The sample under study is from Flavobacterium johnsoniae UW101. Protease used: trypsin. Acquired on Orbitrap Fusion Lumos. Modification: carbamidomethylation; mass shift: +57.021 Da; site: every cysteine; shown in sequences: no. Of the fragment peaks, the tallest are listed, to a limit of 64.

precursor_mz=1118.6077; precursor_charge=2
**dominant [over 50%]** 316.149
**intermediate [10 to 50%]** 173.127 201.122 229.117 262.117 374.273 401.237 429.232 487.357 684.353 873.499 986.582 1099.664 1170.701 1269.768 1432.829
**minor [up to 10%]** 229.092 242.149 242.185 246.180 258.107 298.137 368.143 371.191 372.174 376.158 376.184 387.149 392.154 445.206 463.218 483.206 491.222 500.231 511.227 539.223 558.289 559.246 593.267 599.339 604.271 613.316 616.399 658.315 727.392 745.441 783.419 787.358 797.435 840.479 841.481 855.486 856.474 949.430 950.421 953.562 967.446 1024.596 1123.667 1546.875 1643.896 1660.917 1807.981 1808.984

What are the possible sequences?
SIDIFNNYVALLQEELKVK
Match probability: 99%
Other possibilities: -

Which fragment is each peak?
- a2, 173.127
- b2, 201.122
- int NN, 229.092
- int ID, 229.117
- int LQ, 242.149
- int LK, 242.185
- y2, 246.180
- int QE, 258.107
- int FN, 262.117
- b3-18, 298.137
- b3, 316.149
- int LQE, 371.191
- int EEL, 372.174
- y3, 374.273
- int FNN, 376.158
- int DIF, 376.184
- int QEE, 387.149
- int NNY, 392.154
- a4, 401.237
- b4, 429.232
- y4, 487.357
- int NNYV, 491.222
- int LQEE, 500.231
- int FNNY, 539.223
- b5-18, 558.289
- y5, 616.399
- y6, 745.441
- b7-17, 787.358
- y7-18, 855.486
- y7-17, 856.474
- y7, 873.499
- b8-18, 949.430
- b8-17, 950.421
- b8, 967.446
- y8, 986.582
- y9, 1099.664
- y10, 1170.701
- y11, 1269.768
- y12, 1432.829
- y13, 1546.875
- y14-17, 1643.896
- y14, 1660.917
- y15, 1807.981
- y15 M+1, 1808.984

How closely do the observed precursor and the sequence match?
The theoretical value, m/z 1118.6148, yields a relative error of -6.4 ppm.

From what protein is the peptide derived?
Peptidyl-prolyl cis-trans isomerase (Fjoh_3911, A5FCZ3), residues 64 to 82.

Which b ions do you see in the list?
b2, b3, b4 and b8.